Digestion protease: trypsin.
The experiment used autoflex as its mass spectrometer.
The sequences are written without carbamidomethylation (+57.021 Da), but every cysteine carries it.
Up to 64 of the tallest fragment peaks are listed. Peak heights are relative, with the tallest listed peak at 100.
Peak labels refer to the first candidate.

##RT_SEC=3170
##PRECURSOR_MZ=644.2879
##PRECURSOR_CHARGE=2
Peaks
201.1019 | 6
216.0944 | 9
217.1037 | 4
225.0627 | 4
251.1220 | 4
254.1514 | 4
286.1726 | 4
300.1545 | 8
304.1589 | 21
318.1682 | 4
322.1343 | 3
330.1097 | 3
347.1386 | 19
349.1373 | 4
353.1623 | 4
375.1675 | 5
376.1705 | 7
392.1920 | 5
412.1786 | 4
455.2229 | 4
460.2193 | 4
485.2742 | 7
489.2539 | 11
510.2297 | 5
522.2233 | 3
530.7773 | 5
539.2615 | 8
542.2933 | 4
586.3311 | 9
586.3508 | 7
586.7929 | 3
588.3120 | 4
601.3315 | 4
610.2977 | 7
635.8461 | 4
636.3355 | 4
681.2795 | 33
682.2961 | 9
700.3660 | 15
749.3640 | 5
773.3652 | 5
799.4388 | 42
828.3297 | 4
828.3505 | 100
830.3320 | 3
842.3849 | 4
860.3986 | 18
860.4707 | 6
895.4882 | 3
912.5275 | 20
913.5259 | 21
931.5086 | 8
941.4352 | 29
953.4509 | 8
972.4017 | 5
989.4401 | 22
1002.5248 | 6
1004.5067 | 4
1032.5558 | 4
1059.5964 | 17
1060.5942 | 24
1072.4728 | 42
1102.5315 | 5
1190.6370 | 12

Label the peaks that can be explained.
304.16 (y2 +ER), 681.28 (y5 +FDD), 828.35 (y6 +F), 941.44 (y7 +I), 1072.47 (y8 +M), 216.09 (b2 +SQ), 347.14 (b3 +M), 460.22 (b4 +I), 330.11 (b3-17)

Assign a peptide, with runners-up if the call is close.
SQMIFFDDER
ID confidence: very high, 99%

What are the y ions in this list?
y2, y5, y6, y7 and y8.

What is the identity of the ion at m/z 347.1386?
For m/z 347.1386, the assignment is b3: the first 3 residues (SQM), charge 1+.